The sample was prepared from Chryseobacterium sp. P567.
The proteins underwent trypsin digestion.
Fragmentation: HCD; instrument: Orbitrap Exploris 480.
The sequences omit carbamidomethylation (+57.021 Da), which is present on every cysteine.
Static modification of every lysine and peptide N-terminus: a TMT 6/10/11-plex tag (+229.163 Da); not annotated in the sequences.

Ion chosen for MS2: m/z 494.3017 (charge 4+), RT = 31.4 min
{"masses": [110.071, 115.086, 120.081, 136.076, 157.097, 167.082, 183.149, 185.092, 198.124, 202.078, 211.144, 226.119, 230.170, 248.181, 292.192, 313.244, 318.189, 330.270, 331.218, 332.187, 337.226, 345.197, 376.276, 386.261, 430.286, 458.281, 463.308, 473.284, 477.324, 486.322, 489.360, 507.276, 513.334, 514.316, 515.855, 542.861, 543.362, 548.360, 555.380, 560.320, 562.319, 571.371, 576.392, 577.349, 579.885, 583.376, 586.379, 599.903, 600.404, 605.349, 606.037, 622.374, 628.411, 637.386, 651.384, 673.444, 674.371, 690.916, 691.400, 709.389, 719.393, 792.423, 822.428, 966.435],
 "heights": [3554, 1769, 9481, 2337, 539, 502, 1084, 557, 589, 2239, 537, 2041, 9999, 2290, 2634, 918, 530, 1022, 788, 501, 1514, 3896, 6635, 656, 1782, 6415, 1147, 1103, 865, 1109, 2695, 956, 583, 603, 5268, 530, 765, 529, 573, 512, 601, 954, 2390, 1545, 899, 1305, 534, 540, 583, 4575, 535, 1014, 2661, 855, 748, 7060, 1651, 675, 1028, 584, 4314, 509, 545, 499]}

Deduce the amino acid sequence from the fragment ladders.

The precursor at m/z 494.3017, charge 4+, has a neutral mass of 1973.178 Da.

The y series is read from the C-terminus and starts from water plus a proton (19.018):
y1 376.276: +357.258 = K(+229.16)
y2 489.360: +113.084 = L/I
y3 576.392: +87.032 = S
y4 673.444: +97.052 = P
From the final y ion to the full peptide (MH+): 1300.74 = a gap of unknown composition

b ladder, read from the N-terminal end, beginning with a proton (1.007):
b1 345.197: +344.190 = D with the terminal +229.16
b2 458.281: +113.084 = L/I
b3 605.349: +147.068 = F
b4 719.393: +114.044 = N

Across the two ladders, b 719.393 to the complement of y 673.444: 582.36 = a gap of unknown composition

Putting the steps together: DLFN{582.36}PSLK. This is not a full sequence. Each L may be isoleucine.

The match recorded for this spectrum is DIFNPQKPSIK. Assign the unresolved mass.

PQK[+229.1629] accounts for the 582.36 gap (calc. 582.369).
Total: 1973.192 Da calculated, 1973.178 Da from the precursor.

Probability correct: 0.90
Fragment matches: 230.170 = tag ion, 120.081 = F immonium, 673.444 = y4, 376.276 = y1, 458.281 = b2, 515.855 = y5++, 605.349 = b3, 719.393 = b4, 345.197 = b1, 489.360 = y2, 628.411 = y7++, 576.392 = y3, 226.119 = int(PQ), 430.286 = a2, 577.349 = a3, 337.226 = y4++, 583.376 = int(PQK), 486.322 = int(QK), 691.400 = b8-NH3++, 571.371 = y6-NH3++, 579.885 = y6++, 651.384 = b7++, 198.124 = int(PQ-CO), 185.092 = int(PS), 157.097 = int(PS-CO), 167.082 = int(PS-H2O)